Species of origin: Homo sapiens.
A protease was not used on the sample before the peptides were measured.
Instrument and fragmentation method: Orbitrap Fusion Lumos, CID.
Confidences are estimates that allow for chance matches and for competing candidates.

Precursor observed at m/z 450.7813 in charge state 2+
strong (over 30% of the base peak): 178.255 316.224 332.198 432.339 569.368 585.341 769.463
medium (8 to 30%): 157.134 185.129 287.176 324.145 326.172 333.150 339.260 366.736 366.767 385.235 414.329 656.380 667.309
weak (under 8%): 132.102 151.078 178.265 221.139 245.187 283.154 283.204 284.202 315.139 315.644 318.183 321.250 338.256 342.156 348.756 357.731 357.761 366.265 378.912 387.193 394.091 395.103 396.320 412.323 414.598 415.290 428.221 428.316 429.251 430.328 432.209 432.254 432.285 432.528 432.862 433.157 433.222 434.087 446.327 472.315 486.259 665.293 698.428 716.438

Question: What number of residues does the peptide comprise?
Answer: 9 residues.

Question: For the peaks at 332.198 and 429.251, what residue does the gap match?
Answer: With a residue mass of 97.053, proline (P) matches the gap of 97.053.

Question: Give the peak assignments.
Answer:
585.341 b6
569.368 y6
316.224 y3
769.463 b8
332.198 b3
656.380 b7
185.129 b2
157.134 a2
245.187 y2
716.438 y7
472.315 y5
429.251 b4
132.102 y1
415.290 y4

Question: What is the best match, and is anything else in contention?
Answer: ALFPGVALL, probability 0.99

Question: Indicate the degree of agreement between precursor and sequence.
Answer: Theoretical m/z 450.7813; mass error 0.0 ppm.

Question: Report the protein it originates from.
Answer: Protein disulfide-isomerase A3 (PDIA3, P30101), residues 7 to 15.

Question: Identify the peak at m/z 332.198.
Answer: You are looking at b3 at m/z 332.198, which corresponds to the first 3 residues (ALF), charge 1+.

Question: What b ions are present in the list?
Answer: b2, b3, b4, b6, b7 and b8.